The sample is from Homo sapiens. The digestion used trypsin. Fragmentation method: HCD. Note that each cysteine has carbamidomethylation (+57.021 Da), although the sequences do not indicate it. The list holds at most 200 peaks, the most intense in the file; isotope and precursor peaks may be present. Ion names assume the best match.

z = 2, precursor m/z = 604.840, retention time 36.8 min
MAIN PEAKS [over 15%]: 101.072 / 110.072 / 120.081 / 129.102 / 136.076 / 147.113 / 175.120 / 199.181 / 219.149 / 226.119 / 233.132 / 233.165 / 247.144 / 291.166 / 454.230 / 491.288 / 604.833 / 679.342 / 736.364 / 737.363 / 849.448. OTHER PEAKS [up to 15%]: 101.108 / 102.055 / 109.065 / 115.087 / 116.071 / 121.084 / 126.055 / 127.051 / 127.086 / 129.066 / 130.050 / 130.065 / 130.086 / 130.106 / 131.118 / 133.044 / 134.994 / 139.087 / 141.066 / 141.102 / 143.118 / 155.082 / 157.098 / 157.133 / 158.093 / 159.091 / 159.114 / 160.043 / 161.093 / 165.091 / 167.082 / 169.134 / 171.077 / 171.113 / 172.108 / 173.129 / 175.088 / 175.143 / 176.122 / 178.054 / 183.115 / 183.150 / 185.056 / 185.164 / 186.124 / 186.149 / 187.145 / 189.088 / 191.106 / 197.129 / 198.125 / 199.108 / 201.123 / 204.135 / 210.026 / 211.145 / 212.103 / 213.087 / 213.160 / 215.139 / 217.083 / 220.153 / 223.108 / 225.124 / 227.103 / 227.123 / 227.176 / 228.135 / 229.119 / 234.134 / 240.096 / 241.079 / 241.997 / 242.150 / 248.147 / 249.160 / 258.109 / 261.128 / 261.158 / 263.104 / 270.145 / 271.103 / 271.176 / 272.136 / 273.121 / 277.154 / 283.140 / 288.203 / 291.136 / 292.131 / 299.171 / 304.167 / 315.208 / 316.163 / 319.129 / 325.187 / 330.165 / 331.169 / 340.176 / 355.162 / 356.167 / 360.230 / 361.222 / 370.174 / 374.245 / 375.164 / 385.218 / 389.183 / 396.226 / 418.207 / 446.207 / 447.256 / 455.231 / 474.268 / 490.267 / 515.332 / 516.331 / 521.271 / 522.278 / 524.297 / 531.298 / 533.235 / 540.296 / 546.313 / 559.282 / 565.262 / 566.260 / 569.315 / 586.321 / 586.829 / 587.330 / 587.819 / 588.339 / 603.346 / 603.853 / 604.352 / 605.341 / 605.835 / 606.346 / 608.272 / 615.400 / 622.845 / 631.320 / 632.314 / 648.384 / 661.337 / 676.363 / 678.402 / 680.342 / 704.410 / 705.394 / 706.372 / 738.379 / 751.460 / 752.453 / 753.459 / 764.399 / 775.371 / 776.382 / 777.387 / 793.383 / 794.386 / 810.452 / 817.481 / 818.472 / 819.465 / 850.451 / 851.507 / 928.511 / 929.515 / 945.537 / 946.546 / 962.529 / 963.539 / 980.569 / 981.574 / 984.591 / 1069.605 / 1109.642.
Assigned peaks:
147.113  y1 +K
204.135  y2 +G
291.166  y3 +S
454.230  y4 +Y
679.342  y6 +PQ
340.176  y6²⁺
736.364  y7 +G
849.448  y8 +L
962.529  y9 +I
247.144  b2 +VF
360.230  b3 +I
129.102  y1-H2O
130.086  y1-NH3
186.124  y2-H2O
565.262  y5-NH3
661.337  y6-H2O
219.149  a2
604.833  precursor²⁺
127.086  GP-CO internal
143.118  LG-CO internal
155.082  GP internal
171.113  LG internal
198.125  PQ-CO internal
199.181  IL-CO internal
226.119  PQ internal
227.176  IL internal
233.165  FI-CO internal
261.158  FI internal
283.140  GPQ internal
292.131  QY internal
374.245  FIL internal
389.183  PQY internal
396.226  LGPQ internal
446.207  GPQY internal
533.235  PQYSG internal
101.072  Q immonium
101.108  K immonium
120.081  F immonium
136.076  Y immonium
121.084  F immonium+i
220.153  a2+i
227.123  PQ internal+i
248.147  b2+i
455.231  y4+i
566.260  y5-NH3+i
680.342  y6+i
737.363  y7+i
850.451  y8+i
963.539  y9+i
Putative IDs: {"VFILGPQYSGK": "high"}
Mods: none
Chemical formula: C58H89N13O15
Backbone bonds with an ion: 8 of 10
From protein: Adenylate kinase 9 (AK9, Q5TCS8)
Position in protein: 394-404
Precursor neutral mass: 1207.665 Da